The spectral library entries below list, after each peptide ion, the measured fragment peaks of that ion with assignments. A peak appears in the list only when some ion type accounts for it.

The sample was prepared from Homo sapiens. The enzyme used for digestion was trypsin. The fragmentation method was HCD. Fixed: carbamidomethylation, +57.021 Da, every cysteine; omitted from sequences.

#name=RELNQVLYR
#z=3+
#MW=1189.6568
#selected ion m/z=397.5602
# Ion m/z	Int.	label
136.08	12	imm Y
158.09	3	y1-NH3
175.12	30	y1
257.14	7	b4++
258.16	2	a2
286.15	22	b2
321.15	12	y2-NH3
338.18	33	y2
371.24	11	a3
381.22	3	b3-H2O
399.24	18	b3
451.27	100	y3
485.28	4	a4
496.25	3	b4-NH3
513.28	41	b4
550.34	25	y4
613.34	16	a5
624.31	17	b5-NH3
641.34	39	b5
661.37	6	y5-NH3
740.41	2	b6
Match confidence: 99%

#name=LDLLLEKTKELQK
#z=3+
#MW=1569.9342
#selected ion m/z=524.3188
# Ion m/z	Int.	label
102.06	13	imm E
129.10	100	y1-H2O
130.09	25	y1-NH3
147.11	36	y1
201.12	31	a2
229.12	37	b2
342.20	13	b3
558.84	24	y9++
615.38	15	y10++
671.92	18	y11++
729.43	34	y12++
746.44	15	y6
874.52	13	y7
1003.56	12	y8
1116.66	12	y9
Match confidence: 98%

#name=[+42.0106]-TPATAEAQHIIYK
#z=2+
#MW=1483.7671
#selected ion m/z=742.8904
# Ion m/z	Int.	label
110.07	6	imm H
129.10	46	y1-H2O
130.09	16	y1-NH3
136.08	12	imm Y
141.10	13	internal PA-CO
147.11	23	y1
169.10	24	internal PA
223.11	21	b2-H2O
241.12	16	b2
252.13	10	internal PAT-H2O
270.14	28	internal PAT
310.18	37	y2
312.15	9	b3
423.26	24	y3
470.22	10	internal PATAE
587.31	19	y10++
662.36	32	y12-H2O++
662.85	18	y12-NH3++
671.36	100	y12++
673.40	16	y5
801.45	12	y6
872.50	21	y7
1001.54	28	y8
1072.57	39	y9
1173.63	38	y10
1244.66	10	y11
Match confidence: 99%